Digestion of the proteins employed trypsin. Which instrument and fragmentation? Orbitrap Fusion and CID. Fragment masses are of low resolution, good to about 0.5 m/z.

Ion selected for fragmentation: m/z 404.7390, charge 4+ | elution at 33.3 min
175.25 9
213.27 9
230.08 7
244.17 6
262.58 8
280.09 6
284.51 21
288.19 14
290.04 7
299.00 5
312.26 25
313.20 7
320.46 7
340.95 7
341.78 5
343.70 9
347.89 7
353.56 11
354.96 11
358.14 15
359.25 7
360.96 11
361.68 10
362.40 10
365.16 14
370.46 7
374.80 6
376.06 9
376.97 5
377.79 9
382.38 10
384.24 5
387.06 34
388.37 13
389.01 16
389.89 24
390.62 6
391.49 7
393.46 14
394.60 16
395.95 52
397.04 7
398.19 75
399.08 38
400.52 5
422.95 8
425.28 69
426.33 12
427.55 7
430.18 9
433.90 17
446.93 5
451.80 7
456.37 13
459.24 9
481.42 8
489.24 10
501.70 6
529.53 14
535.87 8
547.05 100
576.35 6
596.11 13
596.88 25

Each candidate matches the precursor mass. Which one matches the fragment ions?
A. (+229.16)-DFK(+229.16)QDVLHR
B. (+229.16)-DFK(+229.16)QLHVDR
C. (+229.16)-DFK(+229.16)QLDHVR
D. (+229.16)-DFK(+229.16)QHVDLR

Best fit: A
Count the b and y ions that match: 12 for A, 9 for B, 7 for C and 8 for D.

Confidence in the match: 0.98
Identified fragments: 175.25 -> y1, 312.26 -> y2, 425.28 -> y3, 262.58 -> y4++, 384.24 -> y6++, 489.24 -> b4++, 547.05 -> b5++, 426.33 -> y3 M+1